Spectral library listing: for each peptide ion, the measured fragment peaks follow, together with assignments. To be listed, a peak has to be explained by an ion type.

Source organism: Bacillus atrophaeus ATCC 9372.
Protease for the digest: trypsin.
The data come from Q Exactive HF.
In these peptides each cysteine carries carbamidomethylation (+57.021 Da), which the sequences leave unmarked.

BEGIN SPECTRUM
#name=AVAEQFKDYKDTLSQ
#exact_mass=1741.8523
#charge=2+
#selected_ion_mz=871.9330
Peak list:
[130.050] 16 <y1-NH3>;
[136.075] 20 <imm Y>;
[143.118] 89 <a2>;
[147.076] 47 <y1>;
[171.113] 100 <b2>;
[201.086] 38 <internal AE>;
[216.098] 13 <y2-H2O>;
[217.081] 27 <y2-NH3>;
[234.108] 92 <y2>;
[242.150] 50 <b3>;
[300.155] 13 <internal VAE>;
[329.144] 34 <internal AEQ>;
[343.196] 15 <a4>;
[371.192] 27 <b4>;
[481.233] 12 <b5-H2O>;
[499.248] 13 <b5>;
[646.327] 16 <b6>;
[678.322] 13 <y11-NH3^2+>;
[691.366] 20 <y6>;
[786.881] 29 <y13^2+>;
[789.878] 15 <b14-H2O^2+>;
[854.426] 22 <y7>;
[889.436] 24 <b8>;
[969.443] 28 <y8>;
[1052.519] 18 <b9>;
[1097.542] 30 <y9>;
[1244.606] 33 <y10>;
[1295.618] 15 <b11>;
[1355.629] 16 <y11-NH3>;
[1509.740] 16 <b13>
END SPECTRUM
Match confidence: almost certain

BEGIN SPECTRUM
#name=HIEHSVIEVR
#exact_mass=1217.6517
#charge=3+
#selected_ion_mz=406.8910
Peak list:
[86.097] 34 <imm L/I>;
[110.072] 100 <imm H>;
[158.092] 7 <y1-NH3>;
[175.119] 27 <y1>;
[215.138] 4 <internal IE-CO>;
[223.155] 15 <a2>;
[243.133] 5 <internal IE>;
[251.150] 11 <b2>;
[257.162] 7 <y2-NH3>;
[259.130] 43 <b4^2+>;
[267.109] 5 <internal EH>;
[274.187] 64 <y2>;
[293.640] 26 <b5-H2O^2+>;
[302.645] 34 <b5^2+>;
[343.177] 9 <b6-H2O^2+>;
[352.181] 4 <b6^2+>;
[362.182] 25 <b3-H2O>;
[380.191] 16 <b3>;
[385.217] 4 <y3-H2O>;
[399.717] 4 <b7-H2O^2+>;
[400.887] 23 <p-H2O^3+>;
[403.230] 35 <y3>;
[411.235] 5 <y7-H2O^2+>;
[420.239] 5 <y7^2+>;
[464.237] 4 <b8-H2O^2+>;
[499.289] 4 <y4-NH3>;
[516.315] 76 <y4>;
[517.248] 9 <b4>;
[586.273] 12 <b5-H2O>;
[604.283] 8 <b5>;
[615.382] 27 <y5>;
[702.416] 25 <y6>
END SPECTRUM
Match confidence: almost certain

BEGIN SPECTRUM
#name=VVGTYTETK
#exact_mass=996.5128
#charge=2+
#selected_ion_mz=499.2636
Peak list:
[72.081] 93 <imm V>;
[84.081] 2 <imm K-NH3>;
[129.102] 5 <y1-H2O>;
[136.075] 4 <imm Y>;
[147.112] 3 <y1>;
[157.097] 1 <internal VG>;
[171.149] 100 <a2>;
[199.144] 24 <b2>;
[230.149] 2 <y2-H2O>;
[237.122] 1 <internal TY-CO>;
[248.159] 13 <y2>;
[256.164] 2 <b3>;
[258.142] 1 <internal VGT>;
[265.117] 2 <internal TY>;
[332.141] 1 <internal TET>;
[359.191] 4 <y3-H2O>;
[362.678] 1 <y6-H2O^2+>;
[376.150] 1 <internal YTE-H2O>;
[377.198] 2 <y3>;
[391.188] 4 <y7-H2O^2+>;
[394.158] 1 <internal YTE>;
[423.185] 2 <internal GTYT>;
[440.721] 3 <y8-H2O^2+>;
[478.250] 7 <y4>;
[603.315] 1 <b6-H2O>;
[641.314] 5 <y5>;
[742.358] 3 <y6>;
[781.374] 9 <y7-H2O>;
[799.382] 53 <y7>;
[898.450] 6 <y8>
END SPECTRUM
Match confidence: almost certain